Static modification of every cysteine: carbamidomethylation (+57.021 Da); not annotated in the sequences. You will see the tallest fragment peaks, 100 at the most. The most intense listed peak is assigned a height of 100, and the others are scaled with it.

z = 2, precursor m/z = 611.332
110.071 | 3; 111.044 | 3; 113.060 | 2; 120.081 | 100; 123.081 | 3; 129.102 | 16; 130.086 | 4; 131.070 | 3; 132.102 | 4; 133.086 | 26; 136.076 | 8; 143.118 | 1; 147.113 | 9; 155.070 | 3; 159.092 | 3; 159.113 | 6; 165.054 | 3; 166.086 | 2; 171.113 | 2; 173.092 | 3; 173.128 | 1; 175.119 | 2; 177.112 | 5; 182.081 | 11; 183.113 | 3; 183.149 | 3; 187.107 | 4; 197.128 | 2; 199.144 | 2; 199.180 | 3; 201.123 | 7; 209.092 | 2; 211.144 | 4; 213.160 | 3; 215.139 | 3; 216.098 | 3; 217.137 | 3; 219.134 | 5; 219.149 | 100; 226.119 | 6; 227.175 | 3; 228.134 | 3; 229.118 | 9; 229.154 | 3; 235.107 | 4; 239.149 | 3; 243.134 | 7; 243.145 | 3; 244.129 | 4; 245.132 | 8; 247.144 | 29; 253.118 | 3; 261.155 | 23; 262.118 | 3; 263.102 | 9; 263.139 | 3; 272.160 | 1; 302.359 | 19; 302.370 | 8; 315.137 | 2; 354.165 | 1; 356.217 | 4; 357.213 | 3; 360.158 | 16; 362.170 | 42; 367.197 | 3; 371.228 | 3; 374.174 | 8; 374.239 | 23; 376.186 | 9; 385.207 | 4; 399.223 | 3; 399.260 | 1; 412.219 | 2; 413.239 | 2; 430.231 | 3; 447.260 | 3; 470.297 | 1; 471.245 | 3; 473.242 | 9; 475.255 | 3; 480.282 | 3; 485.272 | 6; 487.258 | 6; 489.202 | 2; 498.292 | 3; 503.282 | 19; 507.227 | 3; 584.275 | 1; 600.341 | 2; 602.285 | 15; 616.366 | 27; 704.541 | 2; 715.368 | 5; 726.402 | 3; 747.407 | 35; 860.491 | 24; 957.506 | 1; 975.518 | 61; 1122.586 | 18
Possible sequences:
- VFDLMLELNK: firm, 99%
Mods: none
Monoisotopic mass: 1220.6475 Da
Intensity explained: 73%
Bonds covered: 9 of 9
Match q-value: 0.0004
Organism: Legionella pneumophila
Observed mass: 1220.649 Da
Order not shown by the fragments: none
Peak identities: {"120.08": "imm(F)", "129.10": "y1-H2O", "130.09": "y1-NH3", "147.11": "y1", "201.12": "internal-DL-CO", "215.14": "internal-LE-CO", "217.14": "internal-LM-CO", "219.15": "a2", "228.13": "internal-LN", "229.12": "internal-DL", "235.11": "internal-FD-CO", "243.13": "internal-LE", "243.15": "y2-H2O", "244.13": "y2-NH3", "245.13": "internal-LM", "247.14": "b2", "261.16": "y2", "263.10": "internal-FD", "356.22": "internal-LEL", "357.21": "y3-NH3", "360.16": "internal-DLM", "362.17": "b3", "374.17": "internal-MLE", "374.24": "y3", "376.19": "internal-FDL", "447.26": "a4", "473.24": "internal-DLML", "475.26": "b4", "485.27": "y4-H2O", "487.26": "internal-LMLE", "503.28": "y4", "507.23": "internal-FDLM", "616.37": "y5", "747.41": "y6", "860.49": "y7", "957.51": "y8-H2O", "975.52": "y8", "1122.59": "y9"}

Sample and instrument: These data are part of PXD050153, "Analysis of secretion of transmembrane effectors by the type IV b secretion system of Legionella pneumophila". Biological source: Legionella pneumophila. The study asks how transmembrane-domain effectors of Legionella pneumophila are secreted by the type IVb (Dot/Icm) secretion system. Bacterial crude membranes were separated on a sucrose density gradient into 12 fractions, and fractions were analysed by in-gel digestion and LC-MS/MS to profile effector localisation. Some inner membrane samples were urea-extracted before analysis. Proteolytic enzyme: trypsin. Which instrument and fragmentation? Q Exactive and HCD.